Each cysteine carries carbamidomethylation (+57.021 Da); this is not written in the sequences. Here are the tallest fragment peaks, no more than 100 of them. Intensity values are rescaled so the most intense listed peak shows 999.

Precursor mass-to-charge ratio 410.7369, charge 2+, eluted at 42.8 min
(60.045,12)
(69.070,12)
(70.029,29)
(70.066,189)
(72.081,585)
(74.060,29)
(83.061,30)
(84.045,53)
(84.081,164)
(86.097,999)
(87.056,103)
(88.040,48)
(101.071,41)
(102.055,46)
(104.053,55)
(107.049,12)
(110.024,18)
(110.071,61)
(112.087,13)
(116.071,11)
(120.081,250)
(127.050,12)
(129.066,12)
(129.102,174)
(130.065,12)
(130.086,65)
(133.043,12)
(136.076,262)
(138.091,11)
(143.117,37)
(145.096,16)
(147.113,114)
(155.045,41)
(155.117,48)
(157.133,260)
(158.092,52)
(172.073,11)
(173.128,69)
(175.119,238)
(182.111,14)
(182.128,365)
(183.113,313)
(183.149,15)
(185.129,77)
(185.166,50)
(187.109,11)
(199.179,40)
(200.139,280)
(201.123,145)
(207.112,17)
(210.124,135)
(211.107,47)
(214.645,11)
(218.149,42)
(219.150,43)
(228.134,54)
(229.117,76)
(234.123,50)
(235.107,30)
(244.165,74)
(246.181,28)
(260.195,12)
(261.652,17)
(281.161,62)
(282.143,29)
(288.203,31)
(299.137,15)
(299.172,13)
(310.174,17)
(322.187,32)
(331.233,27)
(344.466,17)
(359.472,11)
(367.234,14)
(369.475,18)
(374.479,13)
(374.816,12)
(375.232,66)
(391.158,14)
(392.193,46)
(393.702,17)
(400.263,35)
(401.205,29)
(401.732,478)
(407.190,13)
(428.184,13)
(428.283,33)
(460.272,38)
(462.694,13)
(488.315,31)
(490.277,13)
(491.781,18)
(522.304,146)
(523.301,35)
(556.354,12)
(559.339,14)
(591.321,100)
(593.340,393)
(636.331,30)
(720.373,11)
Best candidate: QVAISFR, 0.75
Measured neutral mass: 819.459 Da
Interpreted peaks:
175.12 y1
322.19 y2
522.30 y4
261.65 y4^2
593.34 y5
228.13 b2
299.17 b3
158.09 y1-NH3
392.19 y3-NH3
210.12 b2-H2O
211.11 b2-NH3
281.16 b3-H2O
282.14 b3-NH3
101.07 a1
200.14 a2
401.73 parent-H2O^2
157.13 int AI-CO
173.13 int IS-CO
183.11 int IS-H2O
185.13 int AI
201.12 int IS
207.11 int SF-CO
235.11 int SF
60.05 imm. S
72.08 imm. V
84.05 imm. Q-NH3
86.10 imm. L/I
112.09 imm. R-NH3
120.08 imm. F

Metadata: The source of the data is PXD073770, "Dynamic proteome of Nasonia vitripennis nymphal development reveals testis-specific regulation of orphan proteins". The sample material stems from Nasonia vitripennis. Proteins were proteolysed with trypsin. Instrument: Q Exactive HF.